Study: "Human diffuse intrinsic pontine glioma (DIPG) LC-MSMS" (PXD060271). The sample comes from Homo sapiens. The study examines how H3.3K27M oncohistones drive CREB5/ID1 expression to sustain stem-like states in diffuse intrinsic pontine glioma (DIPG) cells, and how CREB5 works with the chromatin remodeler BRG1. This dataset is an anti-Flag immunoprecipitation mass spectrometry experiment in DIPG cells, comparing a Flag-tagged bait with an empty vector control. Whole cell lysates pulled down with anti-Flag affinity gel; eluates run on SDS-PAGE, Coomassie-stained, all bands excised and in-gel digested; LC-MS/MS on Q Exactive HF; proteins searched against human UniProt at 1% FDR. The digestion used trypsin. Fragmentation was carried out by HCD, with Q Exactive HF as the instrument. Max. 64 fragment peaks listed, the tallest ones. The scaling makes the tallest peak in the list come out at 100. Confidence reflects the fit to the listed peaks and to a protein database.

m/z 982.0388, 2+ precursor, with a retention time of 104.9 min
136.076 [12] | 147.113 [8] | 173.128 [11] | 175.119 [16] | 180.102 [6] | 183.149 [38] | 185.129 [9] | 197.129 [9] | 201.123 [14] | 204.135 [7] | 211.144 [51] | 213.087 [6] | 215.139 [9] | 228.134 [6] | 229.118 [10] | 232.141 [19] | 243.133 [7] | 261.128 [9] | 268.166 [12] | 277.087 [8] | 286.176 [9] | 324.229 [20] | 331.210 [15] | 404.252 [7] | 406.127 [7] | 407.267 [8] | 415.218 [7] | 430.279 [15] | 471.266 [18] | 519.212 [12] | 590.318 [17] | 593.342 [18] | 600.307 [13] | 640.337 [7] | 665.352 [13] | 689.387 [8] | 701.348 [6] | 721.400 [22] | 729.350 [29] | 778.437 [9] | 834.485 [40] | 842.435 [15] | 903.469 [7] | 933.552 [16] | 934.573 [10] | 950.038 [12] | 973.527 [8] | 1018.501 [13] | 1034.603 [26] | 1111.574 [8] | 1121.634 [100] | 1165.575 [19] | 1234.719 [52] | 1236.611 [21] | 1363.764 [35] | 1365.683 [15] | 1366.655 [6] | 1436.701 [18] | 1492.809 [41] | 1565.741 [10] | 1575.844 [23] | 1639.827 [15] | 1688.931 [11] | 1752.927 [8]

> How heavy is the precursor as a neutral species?
That works out to 1962.063 Da: (m/z − 1.00728) × 2.

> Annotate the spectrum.
175.119 y1, 232.141 y2, 331.210 y3, 430.279 y4, 593.342 y5, 721.400 y6, 834.485 y7, 933.552 y8, 1034.603 y9, 1121.634 y10, 1234.719 y11, 1363.764 y12, 1492.809 y13, 1639.827 y14, 1752.927 y15, 211.144 b2, 324.229 b3, 471.266 b4, 600.307 b5, 729.350 b6, 842.435 b7, 1575.844 y14-CH4SO, 1688.931 y15-CH4SO, 407.267 b4-CH4SO, 665.352 b6-CH4SO, 778.437 b7-CH4SO, 1111.574 b10-H2O, 183.149 a2, 950.038 precursor-CH4SO++, 973.527 precursor-NH3++, 173.128 IS-CO internal, 201.123 IS internal, 215.139 EI-CO internal, 243.133 EI internal, 261.128 LM[Oxidation] internal, 277.087 M[Oxidation]E internal, 406.127 M[Oxidation]EE internal, 519.212 LM[Oxidation]EE internal, 136.076 imm(Y)

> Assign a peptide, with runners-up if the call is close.
PLLM[Oxidation]EEISTVLQYVVGR, probability 99%